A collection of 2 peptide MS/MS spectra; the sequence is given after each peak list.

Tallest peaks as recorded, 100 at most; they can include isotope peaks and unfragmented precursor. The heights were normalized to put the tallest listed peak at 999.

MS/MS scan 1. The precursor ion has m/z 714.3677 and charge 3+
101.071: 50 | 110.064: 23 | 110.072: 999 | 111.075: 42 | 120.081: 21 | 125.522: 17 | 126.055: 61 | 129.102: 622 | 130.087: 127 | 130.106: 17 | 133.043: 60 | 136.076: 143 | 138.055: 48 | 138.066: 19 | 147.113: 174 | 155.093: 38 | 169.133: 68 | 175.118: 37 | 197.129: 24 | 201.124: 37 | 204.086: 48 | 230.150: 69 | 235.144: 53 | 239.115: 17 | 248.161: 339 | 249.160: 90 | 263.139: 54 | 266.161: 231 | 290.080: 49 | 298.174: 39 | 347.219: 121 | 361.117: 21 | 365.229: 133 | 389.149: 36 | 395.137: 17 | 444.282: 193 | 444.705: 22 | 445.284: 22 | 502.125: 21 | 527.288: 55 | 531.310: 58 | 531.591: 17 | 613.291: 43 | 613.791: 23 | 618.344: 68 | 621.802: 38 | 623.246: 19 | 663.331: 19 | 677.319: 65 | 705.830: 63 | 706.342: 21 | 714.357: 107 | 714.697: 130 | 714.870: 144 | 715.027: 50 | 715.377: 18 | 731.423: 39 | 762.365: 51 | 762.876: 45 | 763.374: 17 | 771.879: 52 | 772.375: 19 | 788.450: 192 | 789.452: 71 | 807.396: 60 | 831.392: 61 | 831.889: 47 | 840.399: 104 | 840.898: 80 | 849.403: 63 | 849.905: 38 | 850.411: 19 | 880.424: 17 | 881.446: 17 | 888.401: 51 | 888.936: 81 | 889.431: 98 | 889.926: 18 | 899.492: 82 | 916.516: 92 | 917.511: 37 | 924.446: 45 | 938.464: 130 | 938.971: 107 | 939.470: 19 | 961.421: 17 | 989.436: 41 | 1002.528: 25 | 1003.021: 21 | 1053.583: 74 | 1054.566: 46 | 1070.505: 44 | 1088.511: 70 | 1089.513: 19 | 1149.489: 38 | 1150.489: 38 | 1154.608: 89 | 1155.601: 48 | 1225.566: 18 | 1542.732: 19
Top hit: HKVYAC[Carbamidomethyl]EVTHQGLSSPVTK, very strong
Monoisotopic mass: 2140.0735 Da
Precursor mass error: +3.6 ppm
Peaks accounted for: 101.071 = Q immonium | 110.072 = H immonium | 111.075 = H immonium isotope | 129.102 = y1-H2O | 130.087 = y1-NH3 | 130.106 = y1-H2O isotope | 133.043 = C(cam) immonium | 136.076 = Y immonium | 147.113 = y1 | 169.133 = int PV-CO | 197.129 = int PV | 201.124 = int VT | 230.150 = y2-H2O | 235.144 = int VY-CO | 239.115 = int TH | 248.161 = y2 | 263.139 = int VY | 266.161 = b2 | 290.080 = int C[Carbamidomethyl]E | 298.174 = int PVT | 347.219 = b3-H2O | 361.117 = int AC[Carbamidomethyl]E | 365.229 = b3 | 389.149 = int C[Carbamidomethyl]EV | 395.137 = int YAC[Carbamidomethyl] | 444.282 = y4 | 444.705 = b7^2+ | 445.284 = y4 isotope | 527.288 = y10^2+ | 531.310 = y5 | 613.291 = b10^2+ | 613.791 = b10^2+ isotope | 618.344 = y6 | 677.319 = b11^2+ | 705.830 = b12^2+ | 731.423 = y7 | 762.365 = b13^2+ | 762.876 = y14-H2O^2+ | 763.374 = y14-H2O^2+ isotope | 771.879 = y14^2+ | 772.375 = y14^2+ isotope | 788.450 = y8 | 789.452 = y8 isotope | 807.396 = y15^2+ | 840.399 = b15-H2O^2+ | 840.898 = b15-H2O^2+ isotope | 849.403 = b15^2+ | 849.905 = b15^2+ isotope | 850.411 = b15^2+ 2nd isotope | 880.424 = y16-NH3^2+ | 888.401 = b7 | 888.936 = y16^2+ | 889.431 = b16-NH3^2+ | 889.926 = b16-NH3^2+ isotope | 899.492 = y9-NH3 | 916.516 = y9 | 917.511 = y9 isotope | 938.464 = y17^2+ | 938.971 = y17^2+ isotope | 939.470 = y17^2+ 2nd isotope | 1002.528 = y18^2+ | 1003.021 = y18^2+ isotope | 1053.583 = y10 | 1070.505 = b9-H2O | 1088.511 = b9 | 1089.513 = b9 isotope | 1154.608 = y11 | 1155.601 = y11 isotope | 1225.566 = b10 | 1542.732 = y14

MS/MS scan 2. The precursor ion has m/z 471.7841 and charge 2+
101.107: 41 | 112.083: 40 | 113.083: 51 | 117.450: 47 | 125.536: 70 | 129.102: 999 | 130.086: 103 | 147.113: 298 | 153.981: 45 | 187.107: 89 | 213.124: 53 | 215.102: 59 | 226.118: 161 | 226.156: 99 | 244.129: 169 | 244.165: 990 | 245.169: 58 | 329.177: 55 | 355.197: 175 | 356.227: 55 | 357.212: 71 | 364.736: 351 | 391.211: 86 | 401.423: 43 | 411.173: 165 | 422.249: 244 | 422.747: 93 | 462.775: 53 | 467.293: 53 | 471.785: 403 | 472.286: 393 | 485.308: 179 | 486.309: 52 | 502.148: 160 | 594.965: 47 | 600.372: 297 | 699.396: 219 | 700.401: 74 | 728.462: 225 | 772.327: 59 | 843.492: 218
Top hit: VDKKVEPK, very strong
Monoisotopic mass: 941.5546 Da
Precursor mass error: -1.0 ppm
Peaks accounted for: 101.107 = K immonium | 129.102 = y1-H2O | 130.086 = y1-NH3 | 147.113 = y1 | 187.107 = a2 | 215.102 = b2 | 226.156 = y2-H2O | 244.129 = int DK | 244.165 = y2 | 245.169 = y2 isotope | 355.197 = y3-H2O | 356.227 = y6-NH3^2+ | 357.212 = int KVE | 364.736 = y6^2+ | 422.249 = y7^2+ | 422.747 = y7^2+ isotope | 462.775 = precursor-H2O^2+ | 471.785 = precursor^2+ | 472.286 = precursor^2+ isotope | 485.308 = int KKVE | 486.309 = int KKVE isotope | 600.372 = y5 | 699.396 = b6 | 700.401 = b6 isotope | 728.462 = y6 | 843.492 = y7

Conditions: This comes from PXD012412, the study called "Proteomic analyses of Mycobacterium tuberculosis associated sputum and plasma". Species in the dataset: Mycobacterium tuberculosis and Homo sapiens. The sample: extract: FASP tryptic digest. Cleavage enzyme: trypsin. Which instrument and fragmentation? Q Exactive and HCD.